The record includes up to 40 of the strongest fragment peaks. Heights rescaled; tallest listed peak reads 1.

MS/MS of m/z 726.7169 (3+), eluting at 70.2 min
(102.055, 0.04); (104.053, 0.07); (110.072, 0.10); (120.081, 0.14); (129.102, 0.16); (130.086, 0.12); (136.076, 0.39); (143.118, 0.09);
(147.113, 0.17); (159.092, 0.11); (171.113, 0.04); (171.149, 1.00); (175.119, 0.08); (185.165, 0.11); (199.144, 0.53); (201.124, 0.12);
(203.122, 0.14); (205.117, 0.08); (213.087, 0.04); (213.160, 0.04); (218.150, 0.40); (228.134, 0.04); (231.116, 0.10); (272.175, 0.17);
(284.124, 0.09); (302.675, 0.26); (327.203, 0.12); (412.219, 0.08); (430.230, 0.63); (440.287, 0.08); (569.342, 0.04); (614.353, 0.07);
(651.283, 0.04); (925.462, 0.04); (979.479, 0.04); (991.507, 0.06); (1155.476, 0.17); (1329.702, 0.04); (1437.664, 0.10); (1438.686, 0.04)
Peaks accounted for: y1 +K at 147.113, y2 +A at 218.150, y4 +PD at 430.230, y6 +AI at 614.353, y9 +TFE at 991.507, y12 +PQI at 1329.702, b2 +VV at 199.144, y1-H2O at 129.102, y1-NH3 at 130.086, y2-NH3 at 201.124, y4-H2O at 412.219, a2 at 171.149, internal VI-CO at 185.165, internal PD at 213.087, internal VI at 213.160, internal IN at 228.134, internal PDA at 284.124, internal VIN at 327.203, Imm-E at 102.055, Imm-H at 110.072, Imm-F at 120.081
Candidate: VVINGDNHPQITFEAIPDAK (0.90)
Modifications: none | Elemental formula: C97H152N26O31 | Theoretical neutral mass: 2177.1117 Da | Precursor error: +7.9 ppm | Intensity explained: 66% | Bond coverage: 7 of 19 | Order not fixed by the main ion series: I3-H8, P9-I11, T12-E14, A15-I16, P17-D18

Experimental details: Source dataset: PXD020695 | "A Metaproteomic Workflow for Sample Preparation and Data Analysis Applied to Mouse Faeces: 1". Sample conditions: organism: mouse gut metagenome; material: faeces. Digestion protease: trypsin. Instrument = Q Exactive HF; fragmentation = HCD.